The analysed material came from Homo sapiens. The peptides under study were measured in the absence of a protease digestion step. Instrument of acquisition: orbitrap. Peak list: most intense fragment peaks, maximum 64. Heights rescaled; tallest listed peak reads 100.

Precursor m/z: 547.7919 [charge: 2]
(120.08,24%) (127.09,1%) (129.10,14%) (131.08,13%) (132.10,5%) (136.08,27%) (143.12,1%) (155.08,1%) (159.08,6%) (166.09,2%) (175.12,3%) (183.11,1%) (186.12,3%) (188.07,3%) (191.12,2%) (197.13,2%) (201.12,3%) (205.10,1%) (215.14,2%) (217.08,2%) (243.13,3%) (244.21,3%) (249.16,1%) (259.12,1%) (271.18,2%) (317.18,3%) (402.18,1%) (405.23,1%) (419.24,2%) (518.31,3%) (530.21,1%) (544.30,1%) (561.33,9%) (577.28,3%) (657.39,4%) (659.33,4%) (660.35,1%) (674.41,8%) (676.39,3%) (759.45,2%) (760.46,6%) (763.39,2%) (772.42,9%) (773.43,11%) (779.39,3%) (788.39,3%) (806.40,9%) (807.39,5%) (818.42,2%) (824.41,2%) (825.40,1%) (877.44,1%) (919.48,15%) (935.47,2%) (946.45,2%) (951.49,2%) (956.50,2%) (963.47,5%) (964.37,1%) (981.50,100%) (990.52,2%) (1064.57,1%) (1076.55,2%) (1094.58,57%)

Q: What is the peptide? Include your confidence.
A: SAFDRVMRL [99%]

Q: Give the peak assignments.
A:
p	1094.58
imm(F)	120.08
y7-NH3	919.48
a2	131.08
y6-NH3	772.42
y5	674.41
b2	159.08
y1	132.10
b7	807.39
y5-NH3	657.39
y4	518.31
a7	779.39
b5	577.28
y8-NH3	990.52
y3	419.24
y2-NH3	271.18